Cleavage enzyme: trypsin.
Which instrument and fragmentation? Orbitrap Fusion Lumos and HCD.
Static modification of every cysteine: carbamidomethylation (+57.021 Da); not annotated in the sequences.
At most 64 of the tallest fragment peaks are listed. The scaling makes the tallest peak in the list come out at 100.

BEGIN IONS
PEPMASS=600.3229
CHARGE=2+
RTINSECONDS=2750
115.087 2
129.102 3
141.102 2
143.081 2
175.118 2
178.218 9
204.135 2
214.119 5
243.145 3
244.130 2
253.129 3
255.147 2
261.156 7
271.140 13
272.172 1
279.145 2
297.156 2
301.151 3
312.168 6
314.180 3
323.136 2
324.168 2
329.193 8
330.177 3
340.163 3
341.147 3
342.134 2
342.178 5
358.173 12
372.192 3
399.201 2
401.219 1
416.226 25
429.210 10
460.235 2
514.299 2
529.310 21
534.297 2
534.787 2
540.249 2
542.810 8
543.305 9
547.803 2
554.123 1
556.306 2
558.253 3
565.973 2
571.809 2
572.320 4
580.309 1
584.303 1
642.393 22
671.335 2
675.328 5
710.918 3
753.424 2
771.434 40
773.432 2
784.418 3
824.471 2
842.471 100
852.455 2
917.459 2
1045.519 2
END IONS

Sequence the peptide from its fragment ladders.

At charge 2+, a precursor m/z of 600.3229 gives a neutral mass of 1198.631 Da.

Here is the y series, read from the C-terminus and starting from water plus a proton (19.018):
y1 175.118: +156.100 = R
y2 272.172: +97.054 = P
y3 329.193: +57.021 = G
y4 416.226: +87.033 = S
y5 529.310: +113.084 = L/I
y6 642.393: +113.083 = L/I
y7 771.434: +129.041 = E
y8 842.471: +71.037 = A
From the last y ion to the intact peptide (MH+): 357.17 = a gap that this step does not resolve

b series, read from the N-terminus, beginning at a proton (1.007):
b ion 358.173: +357.166 = a gap that this step does not resolve
b ion 429.210: +71.037 = A
b ion 558.253: +129.043 = E
b ion 671.335: +113.082 = L/I
b ion 784.418: +113.083 = L/I

That gives [357.166 Da]AELLSGPR; these steps do not settle the rest. Any L could be I.

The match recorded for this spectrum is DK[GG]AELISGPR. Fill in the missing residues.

- DK[GG]: calculated 357.165, observed 357.166
Peptide mass: 1198.631 Da (calculated).

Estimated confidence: high, 99%
Annotation: y1 +R 175.12, y2 +P 272.17, y3 +G 329.19, y4 +S 416.23, y5 +I 529.31, y6 +L 642.39, y7 +E 771.43, y8 +A 842.47, y9++ +K[GG] 542.81, b2 +DK[GG] 358.17, b3 +A 429.21, b4 +E 558.25, b5 +L 671.34, b6 +I 784.42, y2-NH3 255.15, y3-NH3 312.17, y4-NH3 399.20, y7-H2O 753.42, y9-NH3++ 534.30, b2-H2O 340.16, b2-NH3 341.15, a2 330.18, a3 401.22, internal-K[GG]A 314.18, internal-K[GG]AEL 556.31